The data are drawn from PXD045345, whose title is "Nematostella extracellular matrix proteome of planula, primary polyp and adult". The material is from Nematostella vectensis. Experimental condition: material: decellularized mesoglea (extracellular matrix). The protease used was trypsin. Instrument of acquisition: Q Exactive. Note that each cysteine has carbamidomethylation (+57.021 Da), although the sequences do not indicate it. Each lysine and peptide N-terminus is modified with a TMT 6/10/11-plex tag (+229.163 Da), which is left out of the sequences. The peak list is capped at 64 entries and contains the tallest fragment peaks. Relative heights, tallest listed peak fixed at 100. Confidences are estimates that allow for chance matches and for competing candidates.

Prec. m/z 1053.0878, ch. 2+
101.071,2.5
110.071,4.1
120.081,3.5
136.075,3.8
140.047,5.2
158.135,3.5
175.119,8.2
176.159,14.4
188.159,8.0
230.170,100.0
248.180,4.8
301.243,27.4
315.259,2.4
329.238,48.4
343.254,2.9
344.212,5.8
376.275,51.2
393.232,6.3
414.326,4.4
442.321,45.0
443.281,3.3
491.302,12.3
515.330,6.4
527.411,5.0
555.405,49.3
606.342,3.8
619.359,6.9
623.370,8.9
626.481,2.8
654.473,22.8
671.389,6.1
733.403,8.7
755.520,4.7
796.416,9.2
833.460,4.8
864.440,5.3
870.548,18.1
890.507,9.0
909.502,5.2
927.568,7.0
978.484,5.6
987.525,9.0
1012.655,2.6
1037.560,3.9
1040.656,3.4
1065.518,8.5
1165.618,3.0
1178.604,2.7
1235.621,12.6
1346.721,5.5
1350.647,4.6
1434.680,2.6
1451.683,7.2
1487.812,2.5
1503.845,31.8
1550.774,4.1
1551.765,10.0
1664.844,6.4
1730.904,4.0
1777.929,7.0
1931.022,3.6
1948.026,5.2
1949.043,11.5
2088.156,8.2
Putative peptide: VLLVTDGLSNMNQDK (prob. 0.99)
Calculated monoisotopic mass: 2104.1604 Da; Share of listed intensity explained: 66%; Backbone bonds with an ion: 14 of 14; Protein match: VWFA domain-containing protein (NEMVEDRAFT_v1g199049, A7RLX4); Protein positions: 183-197; Residues whose order the peaks leave open: none
Annotation:
101.071,2.5 = immonium Q
110.071,4.1 = unassigned
120.081,3.5 = unassigned
136.075,3.8 = unassigned
140.047,5.2 = unassigned
158.135,3.5 = unassigned
175.119,8.2 = unassigned
176.159,14.4 = unassigned
188.159,8.0 = unassigned
230.170,100.0 = intact tag
248.180,4.8 = unassigned
301.243,27.4 = a1
315.259,2.4 = unassigned
329.238,48.4 = b1
343.254,2.9 = unassigned
344.212,5.8 = unassigned
376.275,51.2 = y1
393.232,6.3 = unassigned
414.326,4.4 = a2
442.321,45.0 = b2
443.281,3.3 = unassigned
491.302,12.3 = y2
515.330,6.4 = unassigned
527.411,5.0 = a3
555.405,49.3 = b3
606.342,3.8 = unassigned
619.359,6.9 = y3
623.370,8.9 = unassigned
626.481,2.8 = a4
654.473,22.8 = b4
671.389,6.1 = unassigned
733.403,8.7 = y4
755.520,4.7 = b5
796.416,9.2 = unassigned
833.460,4.8 = unassigned
864.440,5.3 = y5
870.548,18.1 = b6
890.507,9.0 = unassigned
909.502,5.2 = unassigned
927.568,7.0 = b7
978.484,5.6 = y6
987.525,9.0 = unassigned
1012.655,2.6 = a8
1037.560,3.9 = unassigned
1040.656,3.4 = b8
1065.518,8.5 = y7
1165.618,3.0 = unassigned
1178.604,2.7 = y8
1235.621,12.6 = y9
1346.721,5.5 = unassigned
1350.647,4.6 = y10
1434.680,2.6 = y11-NH3
1451.683,7.2 = y11
1487.812,2.5 = unassigned
1503.845,31.8 = unassigned
1550.774,4.1 = y12
1551.765,10.0 = unassigned
1664.844,6.4 = unassigned
1730.904,4.0 = unassigned
1777.929,7.0 = unassigned
1931.022,3.6 = unassigned
1948.026,5.2 = unassigned
1949.043,11.5 = unassigned
2088.156,8.2 = unassigned